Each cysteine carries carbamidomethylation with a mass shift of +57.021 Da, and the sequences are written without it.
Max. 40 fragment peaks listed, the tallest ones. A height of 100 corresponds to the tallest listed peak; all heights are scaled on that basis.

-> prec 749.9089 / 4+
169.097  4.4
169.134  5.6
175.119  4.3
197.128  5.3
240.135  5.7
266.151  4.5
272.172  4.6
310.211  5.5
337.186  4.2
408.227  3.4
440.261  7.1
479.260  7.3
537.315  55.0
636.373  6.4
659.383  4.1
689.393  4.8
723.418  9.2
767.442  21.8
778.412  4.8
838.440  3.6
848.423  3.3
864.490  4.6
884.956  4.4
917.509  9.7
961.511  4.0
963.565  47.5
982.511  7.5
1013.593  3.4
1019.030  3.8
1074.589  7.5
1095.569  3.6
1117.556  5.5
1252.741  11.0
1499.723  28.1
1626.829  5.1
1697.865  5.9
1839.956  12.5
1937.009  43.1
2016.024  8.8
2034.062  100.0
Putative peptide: KPAAGLSAAPVPPAAAAPLLDLGSDSVPPAPR, carrying a sodium ion in place of a proton (+21.982 Da) at an undetermined site (prob. 0.90)
Taxon: Cricetulus griseus
Annotated peaks: 169.097 int. PA | 169.134 int. PV-CO | 175.119 y1 | 197.128 int. PV | 240.135 int. PAA | 266.151 int. PPA | 272.172 y2 | 337.186 int. PPAA | 408.227 b5-NH3 | 440.261 y4 | 479.260 int. PPAAAA | 537.315 y5 | 636.373 y6 | 723.418 y7 | 767.442 b9 | 778.412 y15++ | 838.440 y8 | 864.490 b10 | 884.956 y18++ | 963.565 b11 | 982.511 y10 | 1095.569 y11 | 1626.829 y16 | 1697.865 y17 | 1839.956 y19 | 1937.009 y20 | 2016.024 y21-H2O | 2034.062 y21

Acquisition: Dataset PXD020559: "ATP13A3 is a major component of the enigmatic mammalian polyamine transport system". Sample from Cricetulus griseus. Digestion protease: trypsin. MS used: Q Exactive HF. Fragments with a clear isotope pattern were recalculated as singly charged ions.